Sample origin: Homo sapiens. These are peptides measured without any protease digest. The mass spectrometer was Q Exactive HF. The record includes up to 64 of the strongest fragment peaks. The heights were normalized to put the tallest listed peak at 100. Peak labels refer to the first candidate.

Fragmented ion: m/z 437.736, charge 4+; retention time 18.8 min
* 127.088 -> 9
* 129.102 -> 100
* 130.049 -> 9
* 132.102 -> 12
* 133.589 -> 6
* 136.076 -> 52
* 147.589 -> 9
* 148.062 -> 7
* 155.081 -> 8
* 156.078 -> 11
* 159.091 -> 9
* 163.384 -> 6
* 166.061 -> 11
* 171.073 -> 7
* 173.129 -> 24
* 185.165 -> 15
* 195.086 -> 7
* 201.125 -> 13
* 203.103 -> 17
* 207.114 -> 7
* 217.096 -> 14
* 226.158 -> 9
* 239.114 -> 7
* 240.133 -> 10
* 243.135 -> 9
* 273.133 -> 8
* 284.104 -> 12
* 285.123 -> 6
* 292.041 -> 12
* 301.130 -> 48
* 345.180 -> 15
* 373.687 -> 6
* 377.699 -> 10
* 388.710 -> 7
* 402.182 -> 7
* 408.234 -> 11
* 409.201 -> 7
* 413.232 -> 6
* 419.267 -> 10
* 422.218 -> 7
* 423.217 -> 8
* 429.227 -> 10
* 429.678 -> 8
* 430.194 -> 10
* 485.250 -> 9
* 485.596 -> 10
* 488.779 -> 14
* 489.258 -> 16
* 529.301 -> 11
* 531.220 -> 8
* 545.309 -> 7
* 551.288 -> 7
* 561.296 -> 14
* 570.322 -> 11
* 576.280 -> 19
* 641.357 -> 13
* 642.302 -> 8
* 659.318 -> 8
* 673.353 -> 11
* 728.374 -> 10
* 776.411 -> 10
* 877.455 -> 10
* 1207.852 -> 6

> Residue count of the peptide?
The peptide has 15 residues.

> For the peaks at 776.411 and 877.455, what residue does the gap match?
Taking the difference yields 101.044, in agreement with threonine (T), residue mass 101.048.

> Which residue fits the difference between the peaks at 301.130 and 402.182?
Observed difference: 101.052. Matching residue: threonine (T). Residue mass: 101.048.

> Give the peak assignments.
136.08 imm(Y)
301.13 b(2)
561.30 y(5)
488.78 y(9)++
132.10 y(1)
776.41 y(7)
430.19 int. GDKE
877.46 y(8)
377.70 b(6)-H2O++
243.14 y(2)-H2O
659.32 b(5)
273.13 a(2)
531.22 b(4)
545.31 y(10)++
402.18 b(3)
388.71 y(7)++

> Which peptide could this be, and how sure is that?
YHTEKLVTSKGDKEL (confidence 0.99)